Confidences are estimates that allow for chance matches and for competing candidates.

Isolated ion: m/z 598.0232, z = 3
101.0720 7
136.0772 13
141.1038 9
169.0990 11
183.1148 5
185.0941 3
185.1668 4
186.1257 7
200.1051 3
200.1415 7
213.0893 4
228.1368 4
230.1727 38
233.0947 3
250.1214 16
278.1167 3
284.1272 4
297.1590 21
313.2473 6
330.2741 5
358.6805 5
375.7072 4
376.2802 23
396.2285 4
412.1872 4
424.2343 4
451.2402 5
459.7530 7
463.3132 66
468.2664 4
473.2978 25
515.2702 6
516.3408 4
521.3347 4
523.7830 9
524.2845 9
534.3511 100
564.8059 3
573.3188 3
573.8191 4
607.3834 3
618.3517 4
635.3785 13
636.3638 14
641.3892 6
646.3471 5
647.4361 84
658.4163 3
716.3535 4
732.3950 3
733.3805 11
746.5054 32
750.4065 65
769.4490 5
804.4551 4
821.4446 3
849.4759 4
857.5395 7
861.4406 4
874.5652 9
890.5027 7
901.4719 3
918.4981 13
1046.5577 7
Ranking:
  NYK(+229.16)DPAQVLASK(+229.16)	confident
PTMs: a TMT 6/10/11-plex tag on K3 and a TMT 6/10/11-plex tag on K12 | Chemical formula: C75[13C]8H136N18[15N]2O23 | Theoretical neutral mass: 1791.0296 Da | Error: +10.1 ppm | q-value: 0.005 | Stretches of unproven order: N1-Y2
Labelled peaks:
376.28,y1
463.31,y2
534.35,y3
647.44,y4
746.51,y5
874.57,y6
278.12,b2
635.38,b3
750.41,b4
375.71,b4++
424.23,b5++
918.50,b6
459.75,b6++
1046.56,b7
523.78,b7++
573.32,b8++
516.34,y3-H2O
857.54,y6-NH3
618.35,b3-NH3
732.40,b4-H2O
733.38,b4-NH3
901.47,b6-NH3
451.24,b6-NH3++
515.27,b7-NH3++
564.81,b8-NH3++
250.12,a2
607.38,a3
890.50,a6
141.10,int. PA-CO
169.10,int. PA
185.09,int. DP-CO
200.11,int. AQ
200.14,int. QV-CO
213.09,int. DP
228.14,int. QV
284.13,int. DPA
297.16,int. PAQ
396.23,int. PAQV
412.19,int. DPAQ
473.30,int. K(+229.16)D
521.33,int. YK(+229.16)
636.36,int. YK(+229.16)D
641.39,int. K(+229.16)DPA
101.07,imm. Q
136.08,imm. Y
230.17,intact tag
524.28,b7++ isotope
573.82,b8++ isotope

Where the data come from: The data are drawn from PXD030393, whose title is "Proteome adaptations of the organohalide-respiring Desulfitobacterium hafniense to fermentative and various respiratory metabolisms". The biological source of the sample is Desulfitobacterium hafniense DCB-2. Cell pellets sonicated, SDS-solubilised, FASP digestion with Lys-C/trypsin, TMT10plex labelling, pooled, OFF-Gel fractionation into 12 fractions; nano RP C18 LC on Orbitrap Fusion Lumos, top-speed DDA with HCD. Protease used: trypsin. Spectra from Orbitrap Fusion Lumos, fragmentation method HCD.